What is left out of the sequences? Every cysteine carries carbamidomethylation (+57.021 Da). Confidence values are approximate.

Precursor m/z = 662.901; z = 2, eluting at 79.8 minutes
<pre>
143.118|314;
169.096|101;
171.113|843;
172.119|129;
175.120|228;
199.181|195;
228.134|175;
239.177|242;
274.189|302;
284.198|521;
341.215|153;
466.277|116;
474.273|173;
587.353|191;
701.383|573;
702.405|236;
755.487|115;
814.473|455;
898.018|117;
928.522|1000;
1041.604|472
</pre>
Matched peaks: 175.120 is y1 +R | 274.189 is y2 +V | 474.273 is y4 +AE | 587.353 is y5 +L | 701.383 is y6 +N | 814.473 is y7 +L | 928.522 is y8 +N | 1041.604 is y9 +L | 171.113 is b2 +VA | 284.198 is b3 +L | 143.118 is a2 | 228.134 is int(LN)
Leading candidate: VALLNLNLAEVR (99%)
Modifications: none; Elemental formula: C59H105N17O17; Monoisotopic mass: 1323.7874 Da; Bond coverage: 9 of 11; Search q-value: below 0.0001; Protein match: Cyclic-di-AMP phosphodiesterase (SPD_2032, A0A0H2ZQZ4); Order taken from the database: V1-A2, A9-E10

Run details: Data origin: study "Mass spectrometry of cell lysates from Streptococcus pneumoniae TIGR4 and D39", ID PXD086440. Species in the dataset: Streptococcus pneumoniae TIGR4 and Streptococcus pneumoniae D39. Experimental condition: strain: TIGR4; genotype: wild type; material: cell lysate; extract: size-exclusion fractions 4-5, >10 kDa, SDS-PAGE band. Protease for the digest: trypsin. Instrument for these spectra: Q Exactive HF.